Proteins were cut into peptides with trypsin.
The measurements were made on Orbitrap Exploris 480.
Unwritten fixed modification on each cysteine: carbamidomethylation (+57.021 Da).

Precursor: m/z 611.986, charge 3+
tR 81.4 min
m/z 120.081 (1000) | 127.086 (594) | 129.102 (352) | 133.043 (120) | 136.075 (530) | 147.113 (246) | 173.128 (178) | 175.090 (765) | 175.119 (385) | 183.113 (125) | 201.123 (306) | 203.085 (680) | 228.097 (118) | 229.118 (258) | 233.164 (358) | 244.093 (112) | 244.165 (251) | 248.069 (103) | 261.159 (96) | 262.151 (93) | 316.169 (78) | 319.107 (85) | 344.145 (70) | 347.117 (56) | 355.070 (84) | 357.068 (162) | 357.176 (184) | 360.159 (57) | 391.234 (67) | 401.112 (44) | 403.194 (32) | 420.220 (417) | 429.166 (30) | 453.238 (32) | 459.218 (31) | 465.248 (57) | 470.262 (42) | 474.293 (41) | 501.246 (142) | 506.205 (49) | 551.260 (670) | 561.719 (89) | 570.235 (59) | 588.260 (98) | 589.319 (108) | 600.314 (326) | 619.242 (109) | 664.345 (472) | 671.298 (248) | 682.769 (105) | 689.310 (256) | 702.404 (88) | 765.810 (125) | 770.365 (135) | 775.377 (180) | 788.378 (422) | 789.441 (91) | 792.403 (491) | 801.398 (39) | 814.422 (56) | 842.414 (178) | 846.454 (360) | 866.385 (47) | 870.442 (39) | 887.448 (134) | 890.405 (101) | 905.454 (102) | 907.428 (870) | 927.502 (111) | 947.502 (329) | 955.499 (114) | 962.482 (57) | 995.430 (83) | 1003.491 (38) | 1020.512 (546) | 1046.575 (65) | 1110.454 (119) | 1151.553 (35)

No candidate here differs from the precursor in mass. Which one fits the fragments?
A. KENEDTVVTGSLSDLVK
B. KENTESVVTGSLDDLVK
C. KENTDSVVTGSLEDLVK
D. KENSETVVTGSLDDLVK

D, that is, KENSETVVTGSLDDLVK.

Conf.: 0.99
Peak assignments: {"129.102": "y1-H2O", "147.113": "y1", "459.218": "b4", "465.248": "y9-H2O^2", "474.293": "y4", "588.260": "b5", "589.319": "y5", "671.298": "b6-H2O", "689.310": "b6", "702.404": "y6", "770.365": "b7-H2O", "788.378": "b7", "789.441": "y7", "846.454": "y8", "887.448": "b8", "947.502": "y9", "1046.575": "y10"}
Probable second peptide in the scan: AMLDQLMGTSR [z=2] - y1 175.119, b2 203.085, y2 262.151, b3 316.169, y4 420.220, y5 551.260, y6 664.345, y7 792.403, y8 907.428, y9 1020.512, y10 1151.553